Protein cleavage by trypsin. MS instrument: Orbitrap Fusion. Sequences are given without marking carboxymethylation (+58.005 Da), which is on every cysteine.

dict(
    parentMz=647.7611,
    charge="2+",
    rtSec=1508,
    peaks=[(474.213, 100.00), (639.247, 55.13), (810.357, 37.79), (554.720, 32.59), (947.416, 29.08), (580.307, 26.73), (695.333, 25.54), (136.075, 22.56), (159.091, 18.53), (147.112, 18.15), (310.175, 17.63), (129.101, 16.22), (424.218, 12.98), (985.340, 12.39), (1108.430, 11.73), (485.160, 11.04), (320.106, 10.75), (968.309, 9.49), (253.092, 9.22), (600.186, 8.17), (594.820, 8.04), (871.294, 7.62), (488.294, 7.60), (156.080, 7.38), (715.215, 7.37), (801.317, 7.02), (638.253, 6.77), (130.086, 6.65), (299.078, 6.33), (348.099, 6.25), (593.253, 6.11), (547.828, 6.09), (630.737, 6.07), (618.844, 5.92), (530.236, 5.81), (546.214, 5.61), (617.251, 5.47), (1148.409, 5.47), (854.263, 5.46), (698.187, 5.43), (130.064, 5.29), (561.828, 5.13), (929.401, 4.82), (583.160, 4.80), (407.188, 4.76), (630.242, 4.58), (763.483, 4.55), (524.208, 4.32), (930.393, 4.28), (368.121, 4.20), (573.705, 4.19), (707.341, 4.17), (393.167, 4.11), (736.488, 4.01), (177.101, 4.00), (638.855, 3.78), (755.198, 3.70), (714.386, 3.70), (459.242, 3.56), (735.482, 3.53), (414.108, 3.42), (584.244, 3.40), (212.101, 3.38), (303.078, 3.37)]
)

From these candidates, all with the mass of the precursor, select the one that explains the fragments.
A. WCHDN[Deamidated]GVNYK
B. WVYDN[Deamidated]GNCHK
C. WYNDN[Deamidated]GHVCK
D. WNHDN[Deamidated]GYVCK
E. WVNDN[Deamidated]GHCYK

A, which is WCHDN[Deamidated]GVNYK.

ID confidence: 0.99
Explained peaks: 129.101 is y1-H2O+, 130.086 is y1-NH3+, 136.075 is immonium Y, 147.112 is y1+, 159.091 is immonium W, 253.092 is int HD, 299.078 is int CH, 310.175 is y2+, 320.106 is a2+, 348.099 is b2+, 368.121 is int HDN[Deamidated], 407.188 is y3-NH3+, 414.108 is int CHD, 424.218 is y3+, 474.213 is y8++, 485.160 is b3+, 546.214 is y9-NH3++, 554.720 is y9++, 580.307 is y5+, 600.186 is b4+, 639.247 is precursor-NH3++, 695.333 is y6+, 698.187 is b5-NH3+, 715.215 is b5+, 755.198 is b6-NH3+, 810.357 is y7+, 854.263 is b7-NH3+, 871.294 is b7+, 929.401 is y8-H2O+, 930.393 is y8-NH3+, 947.416 is y8+, 968.309 is b8-NH3+, 985.340 is b8+, 1108.430 is y9+, 1148.409 is b9+